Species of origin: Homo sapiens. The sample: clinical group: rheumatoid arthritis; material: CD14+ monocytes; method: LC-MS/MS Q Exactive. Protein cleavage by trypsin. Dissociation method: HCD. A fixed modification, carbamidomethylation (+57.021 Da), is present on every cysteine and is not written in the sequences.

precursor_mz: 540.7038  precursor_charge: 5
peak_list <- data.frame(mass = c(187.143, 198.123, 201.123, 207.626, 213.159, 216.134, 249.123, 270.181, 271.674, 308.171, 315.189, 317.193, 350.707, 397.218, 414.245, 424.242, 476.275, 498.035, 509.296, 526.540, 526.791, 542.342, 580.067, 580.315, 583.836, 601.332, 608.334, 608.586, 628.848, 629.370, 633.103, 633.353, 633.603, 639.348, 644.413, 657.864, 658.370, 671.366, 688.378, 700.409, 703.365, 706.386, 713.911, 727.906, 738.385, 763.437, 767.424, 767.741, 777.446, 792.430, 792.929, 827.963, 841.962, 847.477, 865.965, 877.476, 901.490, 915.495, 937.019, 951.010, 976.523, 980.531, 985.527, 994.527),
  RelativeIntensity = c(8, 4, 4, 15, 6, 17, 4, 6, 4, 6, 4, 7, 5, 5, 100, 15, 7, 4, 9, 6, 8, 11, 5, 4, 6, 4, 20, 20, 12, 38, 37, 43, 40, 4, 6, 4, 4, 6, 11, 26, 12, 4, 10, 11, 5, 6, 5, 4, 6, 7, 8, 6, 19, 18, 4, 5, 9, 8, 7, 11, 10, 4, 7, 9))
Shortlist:
1. AVVIVDDRGRSTGKGIVEFASKPAAR (0.90)
Precursor error: -1.9 ppm
Explained intensity: 37%
Bonds covered: 9 of 25
Residues whose order the peaks leave open: A1-V3, I4-K14, G15-V17, A24-R26
Ion assignments: 207.626 y4++; 270.181 b3+; 271.674 y5++; 315.189 y6++; 317.193 y3+; 350.707 y7++; 397.218 y4-NH3+; 414.245 y4+; 424.242 y8++; 542.342 y5+; 629.370 y6+; 700.409 y7+; 727.906 b14++; 847.477 y8+; 976.523 y9+